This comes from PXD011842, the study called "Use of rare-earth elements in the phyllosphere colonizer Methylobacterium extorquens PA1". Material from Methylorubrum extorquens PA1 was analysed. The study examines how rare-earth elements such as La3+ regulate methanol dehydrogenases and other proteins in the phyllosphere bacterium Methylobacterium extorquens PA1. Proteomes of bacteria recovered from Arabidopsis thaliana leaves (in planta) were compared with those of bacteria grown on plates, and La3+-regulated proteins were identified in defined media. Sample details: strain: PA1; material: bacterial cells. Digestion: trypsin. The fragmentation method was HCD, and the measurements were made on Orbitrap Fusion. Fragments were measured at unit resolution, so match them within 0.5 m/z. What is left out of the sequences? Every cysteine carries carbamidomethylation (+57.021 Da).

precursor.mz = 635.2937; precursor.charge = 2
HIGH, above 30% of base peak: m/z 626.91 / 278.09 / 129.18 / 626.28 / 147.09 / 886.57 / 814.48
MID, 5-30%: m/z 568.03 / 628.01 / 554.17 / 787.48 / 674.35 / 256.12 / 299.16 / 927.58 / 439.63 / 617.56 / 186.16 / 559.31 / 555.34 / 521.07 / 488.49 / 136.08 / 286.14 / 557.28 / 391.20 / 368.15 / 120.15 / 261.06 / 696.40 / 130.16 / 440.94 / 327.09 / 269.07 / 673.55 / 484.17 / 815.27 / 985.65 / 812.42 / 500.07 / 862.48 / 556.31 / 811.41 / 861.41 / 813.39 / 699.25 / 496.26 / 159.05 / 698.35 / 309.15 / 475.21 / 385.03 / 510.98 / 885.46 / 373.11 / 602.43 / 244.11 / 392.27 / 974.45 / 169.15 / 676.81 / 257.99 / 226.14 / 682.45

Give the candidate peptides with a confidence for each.
QGSADDAAYIMK (0.99)

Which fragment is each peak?
129.18 = y1-H2O, 136.08 = immonium Y, 147.09 = y1, 169.15 = b2-NH3, 186.16 = b2, 256.12 = b3-NH3, 261.06 = y2-NH3, 278.09 = y2, 327.09 = b4-NH3, 373.11 = y3-H2O, 391.20 = y3, 554.17 = y4, 626.28 = precursor-H2O²⁺, 696.40 = y6, 699.25 = b8-NH3, 811.41 = y7, 974.45 = b10-H2O

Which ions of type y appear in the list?
y1, y2, y3, y4, y6 and y7.

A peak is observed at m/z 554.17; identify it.
m/z 554.17 is identified as y4, representing the last 4 residues (YIMK), charge 1+.